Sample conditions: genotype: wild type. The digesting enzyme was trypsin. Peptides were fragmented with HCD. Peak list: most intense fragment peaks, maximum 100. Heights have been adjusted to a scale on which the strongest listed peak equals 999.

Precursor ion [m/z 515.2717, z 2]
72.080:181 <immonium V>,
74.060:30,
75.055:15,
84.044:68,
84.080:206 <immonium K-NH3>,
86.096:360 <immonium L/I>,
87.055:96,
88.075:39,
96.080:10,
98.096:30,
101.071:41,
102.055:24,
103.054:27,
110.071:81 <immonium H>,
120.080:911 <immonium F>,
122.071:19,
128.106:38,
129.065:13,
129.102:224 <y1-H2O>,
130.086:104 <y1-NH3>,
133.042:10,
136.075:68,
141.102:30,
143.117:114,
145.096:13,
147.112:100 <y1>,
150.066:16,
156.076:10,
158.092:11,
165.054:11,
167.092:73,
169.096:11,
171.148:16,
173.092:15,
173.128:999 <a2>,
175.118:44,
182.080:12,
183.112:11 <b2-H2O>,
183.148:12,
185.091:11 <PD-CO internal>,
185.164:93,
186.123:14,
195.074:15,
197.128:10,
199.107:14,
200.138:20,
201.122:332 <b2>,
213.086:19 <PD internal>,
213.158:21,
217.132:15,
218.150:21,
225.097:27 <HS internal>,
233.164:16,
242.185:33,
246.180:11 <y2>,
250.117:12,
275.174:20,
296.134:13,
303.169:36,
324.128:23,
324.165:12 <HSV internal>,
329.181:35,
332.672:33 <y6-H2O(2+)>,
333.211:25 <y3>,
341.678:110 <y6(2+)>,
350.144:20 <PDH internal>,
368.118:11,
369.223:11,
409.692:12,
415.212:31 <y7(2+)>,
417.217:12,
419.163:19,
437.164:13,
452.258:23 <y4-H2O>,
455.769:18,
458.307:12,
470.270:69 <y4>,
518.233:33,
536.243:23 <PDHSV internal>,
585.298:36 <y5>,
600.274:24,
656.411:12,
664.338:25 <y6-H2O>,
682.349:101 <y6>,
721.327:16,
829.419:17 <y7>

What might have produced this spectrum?
SLFPDHSVK
Probability correct: 99%
Competing matches: none close

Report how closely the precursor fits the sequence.
The calculated value is m/z 515.2718, and the resulting error is -0.2 ppm.